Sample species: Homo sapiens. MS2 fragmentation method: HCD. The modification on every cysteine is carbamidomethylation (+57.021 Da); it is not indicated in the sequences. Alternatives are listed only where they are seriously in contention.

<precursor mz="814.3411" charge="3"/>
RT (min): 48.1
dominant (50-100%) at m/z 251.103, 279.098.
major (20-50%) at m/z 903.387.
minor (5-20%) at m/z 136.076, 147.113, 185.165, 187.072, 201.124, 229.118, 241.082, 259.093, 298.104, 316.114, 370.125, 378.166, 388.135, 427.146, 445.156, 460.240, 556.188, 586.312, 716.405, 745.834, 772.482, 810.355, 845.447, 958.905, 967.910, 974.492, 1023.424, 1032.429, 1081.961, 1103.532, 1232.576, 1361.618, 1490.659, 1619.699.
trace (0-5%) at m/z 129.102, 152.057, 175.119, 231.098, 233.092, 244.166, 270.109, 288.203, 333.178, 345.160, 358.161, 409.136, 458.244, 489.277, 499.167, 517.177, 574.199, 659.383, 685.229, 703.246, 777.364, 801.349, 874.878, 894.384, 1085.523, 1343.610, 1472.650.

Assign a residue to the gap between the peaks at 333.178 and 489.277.
Observed 156.099, residue mass 156.101, matched to arginine (R).

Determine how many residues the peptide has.
The peptide is 21 residues long.

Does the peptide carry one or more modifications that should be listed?
Modifications to report: none.

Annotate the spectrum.
147.11 (y1 +K) | 333.18 (y3 +GE) | 489.28 (y4 +R) | 659.38 (y6 +GL) | 716.41 (y7 +G) | 845.45 (y8 +E) | 974.49 (y9 +E) | 1103.53 (y10 +E) | 1232.58 (y11 +E) | 1361.62 (y12 +E) | 1490.66 (y13 +E) | 745.83 (y13^2) | 1619.70 (y14 +E) | 810.36 (y14^2) | 874.88 (y15^2 +E) | 903.39 (y16^2 +G) | 967.91 (y17^2 +E) | 1032.43 (y18^2 +E) | 1081.96 (y19^2 +V) | 279.10 (b2 +DY) | 378.17 (b3 +V) | 129.10 (y1-H2O) | 1085.52 (y10-H2O) | 1343.61 (y12-H2O) | 1472.65 (y13-H2O) | 801.35 (y14-H2O^2) | 894.38 (y16-H2O^2) | 958.91 (y17-H2O^2) | 1023.42 (y18-H2O^2) | 251.10 (a2) | 187.07 (internal-EG) | 201.12 (internal-VE-CO) | 229.12 (internal-VE) | 231.10 (internal-EE-CO) | 241.08 (internal-EE-H2O) | 259.09 (internal-EE) | 298.10 (internal-EEG-H2O) | 316.11 (internal-EEG) | 358.16 (internal-VEE) | 370.13 (internal-EEE-H2O) | 388.14 (internal-EEE) | 445.16 (internal-EEGE) | 517.18 (internal-EEEE) | 136.08 (Imm-Y)

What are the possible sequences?
  DYVEEGEEEEEEEEGGLRGEK, probability 99%

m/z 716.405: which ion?
The peak at m/z 716.405 belongs to y7, i.e. the last 7 residues (GGLRGEK), charge 1+.

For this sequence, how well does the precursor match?
The m/z calculates to 814.3419, so the error is -0.9 ppm.